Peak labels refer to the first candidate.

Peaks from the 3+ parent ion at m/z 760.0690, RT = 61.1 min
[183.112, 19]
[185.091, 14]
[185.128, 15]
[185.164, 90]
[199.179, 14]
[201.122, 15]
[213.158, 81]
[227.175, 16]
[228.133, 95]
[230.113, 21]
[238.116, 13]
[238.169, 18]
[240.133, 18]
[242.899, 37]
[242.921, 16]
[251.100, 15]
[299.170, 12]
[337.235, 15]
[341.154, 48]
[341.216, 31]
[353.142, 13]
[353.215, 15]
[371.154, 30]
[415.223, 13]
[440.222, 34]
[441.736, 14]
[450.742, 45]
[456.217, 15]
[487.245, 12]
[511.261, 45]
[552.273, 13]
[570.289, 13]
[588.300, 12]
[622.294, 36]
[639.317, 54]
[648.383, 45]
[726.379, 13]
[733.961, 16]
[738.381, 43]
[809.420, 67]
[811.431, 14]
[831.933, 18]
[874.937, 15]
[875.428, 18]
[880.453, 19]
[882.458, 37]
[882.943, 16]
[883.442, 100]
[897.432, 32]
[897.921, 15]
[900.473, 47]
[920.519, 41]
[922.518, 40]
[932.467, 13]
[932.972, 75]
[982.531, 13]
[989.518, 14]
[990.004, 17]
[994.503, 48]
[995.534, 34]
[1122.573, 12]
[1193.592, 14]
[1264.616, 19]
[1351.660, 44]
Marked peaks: VT-H2O internal at 183.112; AI internal at 185.128; VT internal at 201.122; VQ internal at 228.133; b2+ at 230.113; AVQ internal at 299.170; y3+ at 341.154; b4-NH3+ at 371.154; y4+ at 440.222; b5+ at 487.245; y5+ at 511.261; b6-H2O+ at 570.289; b6+ at 588.300; y6-NH3+ at 622.294; y6+ at 639.317; y7+ at 738.381; y8+ at 809.420; b8-H2O+ at 811.431; y9+ at 880.453; b9-H2O+ at 882.458; b9-NH3+ at 883.442; b9+ at 900.473; y10+ at 994.503; b10-H2O+ at 995.534; y11+ at 1122.573; y12+ at 1193.592; y13+ at 1264.616
Sequences that fit: {"QTASVTLQAIAAQNAAVQAVNAH with an M+1 precursor": "90%"}
Mods: none
Molecular formula: C96H161N31O33
Backbone bonds with an ion: 15 of 22
From protein: MICOS complex subunit MIC60 (IMMT, Q16891)
Order not shown by the fragments: Q1-T2, A3-V5, L7-A9, N21-H23

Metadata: The sample material stems from Homo sapiens. Recorded for this sample: strain: HCA2-hTert; material: primary fibroblasts; genotype: wild type; treatment: heavy SILAC labeling (13C6 Arg, 13C6 Lys); time: 4 days of labeling; medium: SILAC MEM with 15% dialyzed FBS; setting: confluent quiescent culture; fraction: 7. Dissociation method: HCD.